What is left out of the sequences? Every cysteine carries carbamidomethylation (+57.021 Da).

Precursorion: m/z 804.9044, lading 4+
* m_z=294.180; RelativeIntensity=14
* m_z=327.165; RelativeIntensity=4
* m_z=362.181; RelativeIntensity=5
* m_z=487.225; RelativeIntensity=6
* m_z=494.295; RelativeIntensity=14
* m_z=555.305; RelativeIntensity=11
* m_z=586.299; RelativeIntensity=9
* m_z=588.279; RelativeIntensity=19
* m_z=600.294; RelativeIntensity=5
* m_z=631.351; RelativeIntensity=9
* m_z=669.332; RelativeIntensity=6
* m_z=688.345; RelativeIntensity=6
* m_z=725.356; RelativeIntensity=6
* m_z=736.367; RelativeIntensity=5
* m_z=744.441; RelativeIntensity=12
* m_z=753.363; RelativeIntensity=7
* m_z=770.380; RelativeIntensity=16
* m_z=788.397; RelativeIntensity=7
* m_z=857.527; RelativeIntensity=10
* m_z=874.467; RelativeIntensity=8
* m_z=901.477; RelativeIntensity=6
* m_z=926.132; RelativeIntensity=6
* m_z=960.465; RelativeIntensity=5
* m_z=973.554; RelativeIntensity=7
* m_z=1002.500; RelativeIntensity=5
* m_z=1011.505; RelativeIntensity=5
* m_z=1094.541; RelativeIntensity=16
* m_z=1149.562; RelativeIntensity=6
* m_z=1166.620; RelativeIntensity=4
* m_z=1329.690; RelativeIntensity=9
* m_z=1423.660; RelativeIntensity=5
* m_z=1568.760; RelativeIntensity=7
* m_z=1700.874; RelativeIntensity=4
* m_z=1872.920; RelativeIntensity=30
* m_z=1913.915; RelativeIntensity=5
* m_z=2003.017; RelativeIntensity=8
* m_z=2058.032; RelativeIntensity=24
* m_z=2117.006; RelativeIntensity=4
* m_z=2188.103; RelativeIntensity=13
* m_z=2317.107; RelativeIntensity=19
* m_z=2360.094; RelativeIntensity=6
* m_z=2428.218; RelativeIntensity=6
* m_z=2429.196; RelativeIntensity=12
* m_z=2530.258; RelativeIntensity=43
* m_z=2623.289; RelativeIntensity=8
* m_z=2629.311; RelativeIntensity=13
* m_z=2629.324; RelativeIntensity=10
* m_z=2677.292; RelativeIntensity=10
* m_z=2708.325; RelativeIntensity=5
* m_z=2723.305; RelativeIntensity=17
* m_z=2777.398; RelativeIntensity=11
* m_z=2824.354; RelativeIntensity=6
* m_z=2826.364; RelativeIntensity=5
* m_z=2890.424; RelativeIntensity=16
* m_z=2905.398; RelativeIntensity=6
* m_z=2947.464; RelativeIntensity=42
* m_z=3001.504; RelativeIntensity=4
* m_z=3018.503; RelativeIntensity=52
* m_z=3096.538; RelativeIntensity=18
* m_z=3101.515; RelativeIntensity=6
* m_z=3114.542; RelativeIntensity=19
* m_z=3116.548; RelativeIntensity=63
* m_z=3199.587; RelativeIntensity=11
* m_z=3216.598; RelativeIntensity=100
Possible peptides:
1. TPAGNFVTLEEGKGDLEEYGHDLLHTVFK [99%]
Precursor mass error: +3.4 ppm; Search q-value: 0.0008; Organism: Mus musculus; Neutral mass: 3215.588 Da; Residues the ladder does not order: T1-P2, G12-K13, G14-D15, L16-E18, H21-D22, F28-K29
Ions assigned:
* m_z=294.180; RelativeIntensity=14; label=y2
* m_z=327.165; RelativeIntensity=4; label=b4
* m_z=362.181; RelativeIntensity=5; label=none
* m_z=487.225; RelativeIntensity=6; label=none
* m_z=494.295; RelativeIntensity=14; label=y4
* m_z=555.305; RelativeIntensity=11; label=y9^2
* m_z=586.299; RelativeIntensity=9; label=int PAGNFV
* m_z=588.279; RelativeIntensity=19; label=b6
* m_z=600.294; RelativeIntensity=5; label=none
* m_z=631.351; RelativeIntensity=9; label=y5
* m_z=669.332; RelativeIntensity=6; label=b7-18
* m_z=688.345; RelativeIntensity=6; label=none
* m_z=725.356; RelativeIntensity=6; label=none
* m_z=736.367; RelativeIntensity=5; label=none
* m_z=744.441; RelativeIntensity=12; label=y6
* m_z=753.363; RelativeIntensity=7; label=none
* m_z=770.380; RelativeIntensity=16; label=b8-18
* m_z=788.397; RelativeIntensity=7; label=b8
* m_z=857.527; RelativeIntensity=10; label=y7
* m_z=874.467; RelativeIntensity=8; label=none
* m_z=901.477; RelativeIntensity=6; label=b9
* m_z=926.132; RelativeIntensity=6; label=y24^3
* m_z=960.465; RelativeIntensity=5; label=none
* m_z=973.554; RelativeIntensity=7; label=none
* m_z=1002.500; RelativeIntensity=5; label=none
* m_z=1011.505; RelativeIntensity=5; label=none
* m_z=1094.541; RelativeIntensity=16; label=none
* m_z=1149.562; RelativeIntensity=6; label=y20-18^2
* m_z=1166.620; RelativeIntensity=4; label=y10
* m_z=1329.690; RelativeIntensity=9; label=y11
* m_z=1423.660; RelativeIntensity=5; label=none
* m_z=1568.760; RelativeIntensity=7; label=none
* m_z=1700.874; RelativeIntensity=4; label=y14
* m_z=1872.920; RelativeIntensity=30; label=y16
* m_z=1913.915; RelativeIntensity=5; label=none
* m_z=2003.017; RelativeIntensity=8; label=none
* m_z=2058.032; RelativeIntensity=24; label=y18
* m_z=2117.006; RelativeIntensity=4; label=none
* m_z=2188.103; RelativeIntensity=13; label=none
* m_z=2317.107; RelativeIntensity=19; label=none
* m_z=2360.094; RelativeIntensity=6; label=b22
* m_z=2428.218; RelativeIntensity=6; label=none
* m_z=2429.196; RelativeIntensity=12; label=y21
* m_z=2530.258; RelativeIntensity=43; label=y22
* m_z=2623.289; RelativeIntensity=8; label=none
* m_z=2629.311; RelativeIntensity=13; label=y23
* m_z=2629.324; RelativeIntensity=10; label=none
* m_z=2677.292; RelativeIntensity=10; label=none
* m_z=2708.325; RelativeIntensity=5; label=none
* m_z=2723.305; RelativeIntensity=17; label=b25
* m_z=2777.398; RelativeIntensity=11; label=none
* m_z=2824.354; RelativeIntensity=6; label=b26
* m_z=2826.364; RelativeIntensity=5; label=none
* m_z=2890.424; RelativeIntensity=16; label=y25
* m_z=2905.398; RelativeIntensity=6; label=b27-18
* m_z=2947.464; RelativeIntensity=42; label=y26
* m_z=3001.504; RelativeIntensity=4; label=y27-17
* m_z=3018.503; RelativeIntensity=52; label=y27
* m_z=3096.538; RelativeIntensity=18; label=none
* m_z=3101.515; RelativeIntensity=6; label=none
* m_z=3114.542; RelativeIntensity=19; label=none
* m_z=3116.548; RelativeIntensity=63; label=none
* m_z=3199.587; RelativeIntensity=11; label=none
* m_z=3216.598; RelativeIntensity=100; label=p

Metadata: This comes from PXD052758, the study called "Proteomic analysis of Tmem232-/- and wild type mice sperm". The biological material was derived from Mus musculus. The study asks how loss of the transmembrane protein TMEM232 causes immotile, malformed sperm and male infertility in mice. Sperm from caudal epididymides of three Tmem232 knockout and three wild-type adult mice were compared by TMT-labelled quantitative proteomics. The sample: material: sperm from caudal epididymis; time: 8 weeks old; multiplexed genotypes: Tmem232 knockout and wild type. The digesting enzyme was trypsin. Instrument | timsTOF Pro. The software merged each recognised isotope cluster into one peak at charge 1.